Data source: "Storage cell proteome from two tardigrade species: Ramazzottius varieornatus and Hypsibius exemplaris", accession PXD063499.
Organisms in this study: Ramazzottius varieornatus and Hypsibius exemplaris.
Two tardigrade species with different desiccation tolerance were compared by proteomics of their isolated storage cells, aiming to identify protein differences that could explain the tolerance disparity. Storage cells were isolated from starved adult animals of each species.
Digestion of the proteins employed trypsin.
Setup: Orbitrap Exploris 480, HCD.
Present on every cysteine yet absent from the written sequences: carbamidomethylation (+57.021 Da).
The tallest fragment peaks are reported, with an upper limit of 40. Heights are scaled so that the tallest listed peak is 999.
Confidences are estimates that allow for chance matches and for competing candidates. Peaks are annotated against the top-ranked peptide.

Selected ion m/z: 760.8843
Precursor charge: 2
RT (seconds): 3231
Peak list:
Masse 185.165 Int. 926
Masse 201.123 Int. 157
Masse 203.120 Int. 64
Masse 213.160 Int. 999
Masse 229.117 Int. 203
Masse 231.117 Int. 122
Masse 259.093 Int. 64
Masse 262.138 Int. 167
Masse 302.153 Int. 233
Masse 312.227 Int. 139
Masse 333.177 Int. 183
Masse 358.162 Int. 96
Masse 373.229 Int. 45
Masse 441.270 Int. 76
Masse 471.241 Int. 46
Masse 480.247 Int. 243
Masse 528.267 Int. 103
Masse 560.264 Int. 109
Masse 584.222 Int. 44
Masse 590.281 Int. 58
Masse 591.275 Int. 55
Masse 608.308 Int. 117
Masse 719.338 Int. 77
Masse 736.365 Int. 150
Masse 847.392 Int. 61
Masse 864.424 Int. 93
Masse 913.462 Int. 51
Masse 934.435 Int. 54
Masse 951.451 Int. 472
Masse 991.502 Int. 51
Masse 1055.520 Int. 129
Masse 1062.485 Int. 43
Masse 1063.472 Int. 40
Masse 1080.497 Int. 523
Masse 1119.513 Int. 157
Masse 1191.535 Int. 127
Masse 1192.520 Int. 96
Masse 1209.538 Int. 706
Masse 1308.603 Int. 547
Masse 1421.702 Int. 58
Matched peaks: a(2)+ (185.165) | int VE-CO (201.123) | b(2)+ (213.160) | int VE (229.117) | int EE (259.093) | y(2)+ (262.138) | b(3)+ (312.227) | y(3)+ (333.177) | int VEE (358.162) | b(4)+ (441.270) | y(4)+ (480.247) | y(5)-NH3+ (591.275) | y(5)+ (608.308) | y(6)-NH3+ (719.338) | y(6)+ (736.365) | y(7)-NH3+ (847.392) | y(7)+ (864.424) | b(8)+ (913.462) | y(8)-NH3+ (934.435) | y(8)+ (951.451) | y(9)-H2O+ (1062.485) | y(9)-NH3+ (1063.472) | y(9)+ (1080.497) | y(10)-H2O+ (1191.535) | y(10)-NH3+ (1192.520) | y(10)+ (1209.538) | y(11)+ (1308.603) | y(12)+ (1421.702)
Proposed sequence: VLVEESQQQFADK (prob. 99%)
Formula: C66H105N17O24
Monoisotopic mass: 1519.7518 Da
Error: +1.5 ppm
Intensity explained: 85%
Bonds covered: 11 of 12
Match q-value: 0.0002
Neutral mass: 1519.754 Da
Stretches of unproven order: D12-K13